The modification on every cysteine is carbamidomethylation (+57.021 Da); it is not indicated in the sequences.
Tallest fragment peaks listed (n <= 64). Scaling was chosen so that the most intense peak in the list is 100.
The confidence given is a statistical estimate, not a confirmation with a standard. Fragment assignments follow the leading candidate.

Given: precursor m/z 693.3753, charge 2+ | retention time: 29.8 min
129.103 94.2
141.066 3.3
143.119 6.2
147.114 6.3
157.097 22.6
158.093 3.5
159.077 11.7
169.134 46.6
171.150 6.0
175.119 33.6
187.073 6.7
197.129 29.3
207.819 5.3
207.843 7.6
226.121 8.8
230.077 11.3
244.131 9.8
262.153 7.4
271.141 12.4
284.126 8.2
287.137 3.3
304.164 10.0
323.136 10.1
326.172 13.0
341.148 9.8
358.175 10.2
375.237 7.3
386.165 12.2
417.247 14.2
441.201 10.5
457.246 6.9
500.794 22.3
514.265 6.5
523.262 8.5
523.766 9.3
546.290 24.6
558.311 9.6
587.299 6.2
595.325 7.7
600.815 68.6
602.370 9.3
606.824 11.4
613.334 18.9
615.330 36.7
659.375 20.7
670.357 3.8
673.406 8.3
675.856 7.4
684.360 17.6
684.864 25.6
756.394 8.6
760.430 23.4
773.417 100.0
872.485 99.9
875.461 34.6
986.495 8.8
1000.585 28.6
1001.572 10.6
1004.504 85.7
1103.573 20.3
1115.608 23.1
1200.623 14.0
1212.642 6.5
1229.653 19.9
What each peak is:
175.12,y1 +R
304.16,y2 +E
417.25,y3 +I
546.29,y4 +E
659.38,y5 +I
773.42,y6 +N
872.49,y7 +V
1000.59,y8 +K
500.79,y8^2
1115.61,y9 +D
558.31,y9^2
1229.65,y10 +N
615.33,y10^2
157.10,b2 +GV
271.14,b3 +N
386.17,b4 +D
514.27,b5 +K
613.33,b6 +V
158.09,y1-NH3
287.14,y2-NH3
756.39,y6-NH3
595.33,b6-H2O
129.10,a2
358.18,a4
684.86,p-NH3^2
230.08,ND internal
244.13,DK internal
Leading candidate: GVNDKVNIEIER (0.99)
Molecular formula: C58H100N18O21
Error: +3.6 ppm
Matched intensity: 55%
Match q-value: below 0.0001
Order taken from the database: G1-V2
Apparently also in the isolation window: GEPVEDSAQVISR (2+), giving b2 187.07, y2 262.15, b3 284.13, y3 375.24, y6 673.41, y7 760.43, y8 875.46, y9 1004.50, y10 1103.57, y11 1200.62

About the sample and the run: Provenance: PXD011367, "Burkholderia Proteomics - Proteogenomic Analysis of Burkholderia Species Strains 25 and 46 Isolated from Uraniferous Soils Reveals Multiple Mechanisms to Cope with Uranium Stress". This one is from Burkholderia sp. H5.7(2011). Cell pellets lysed in SDS buffer with freeze-thaw and bead beating; SDS-PAGE lanes cut into four sections, in-gel trypsin digestion; nanoLC C18 60 min gradient, Q Exactive HF data-dependent MS/MS; three technical replicates. Experimental condition: strain: SRS-46; genome: SAMN08567954; material: cells; treatment: uranyl nitrate; dose: 1000 µM uranium; time: 1 day; medium: 4 M medium with 0.04% yeast extract. Digestion: trypsin.